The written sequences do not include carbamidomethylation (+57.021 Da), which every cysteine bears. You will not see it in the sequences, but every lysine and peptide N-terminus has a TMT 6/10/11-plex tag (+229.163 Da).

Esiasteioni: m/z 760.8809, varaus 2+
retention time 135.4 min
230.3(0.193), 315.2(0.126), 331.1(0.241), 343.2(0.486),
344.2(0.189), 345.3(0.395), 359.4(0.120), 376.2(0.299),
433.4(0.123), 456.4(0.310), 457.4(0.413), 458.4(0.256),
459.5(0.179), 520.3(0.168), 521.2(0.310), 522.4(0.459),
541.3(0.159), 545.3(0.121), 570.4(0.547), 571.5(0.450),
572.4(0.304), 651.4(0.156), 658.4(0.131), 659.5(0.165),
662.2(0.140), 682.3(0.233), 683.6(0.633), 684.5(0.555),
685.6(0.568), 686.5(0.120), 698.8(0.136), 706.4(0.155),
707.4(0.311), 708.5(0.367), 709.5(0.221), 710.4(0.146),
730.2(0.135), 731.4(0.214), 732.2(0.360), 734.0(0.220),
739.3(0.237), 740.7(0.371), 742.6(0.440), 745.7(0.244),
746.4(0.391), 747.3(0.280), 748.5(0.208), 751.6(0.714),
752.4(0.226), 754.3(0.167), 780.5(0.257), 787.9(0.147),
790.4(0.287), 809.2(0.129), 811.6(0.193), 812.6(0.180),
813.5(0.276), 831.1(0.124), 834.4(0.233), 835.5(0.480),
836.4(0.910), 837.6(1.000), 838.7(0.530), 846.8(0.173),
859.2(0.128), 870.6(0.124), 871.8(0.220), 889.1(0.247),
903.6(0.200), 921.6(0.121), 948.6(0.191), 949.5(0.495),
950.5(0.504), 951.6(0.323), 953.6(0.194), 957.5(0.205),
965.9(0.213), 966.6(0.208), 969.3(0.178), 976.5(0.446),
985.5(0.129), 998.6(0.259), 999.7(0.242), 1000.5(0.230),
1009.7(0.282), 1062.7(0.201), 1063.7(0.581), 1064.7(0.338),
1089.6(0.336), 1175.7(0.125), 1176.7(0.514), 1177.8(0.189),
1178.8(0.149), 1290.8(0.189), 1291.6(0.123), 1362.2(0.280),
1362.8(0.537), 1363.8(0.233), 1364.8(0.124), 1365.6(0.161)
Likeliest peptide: DSLNMWLCPR (confidence 0.85)
Modifications: only the fixed ones | Molecular formula: C63[13C]4H106N17[15N]O18S2 | Intensity explained: 9% | Order taken from the database: W6-R10
Ions assigned: 345.3 b1+ | 545.3 y4+ or b3+ | 659.5 b4+ | 731.4 y5+ | 790.4 b5+ | 976.5 y7+ | 1089.6 y8+ | 1176.7 y9+ | 1177.8 y9+ isotope

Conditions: The sample under study is from Homo sapiens. The proteins were cleaved with trypsin. Run on Orbitrap Fusion, fragmented with CID. Fragment tolerance: 0.5 m/z.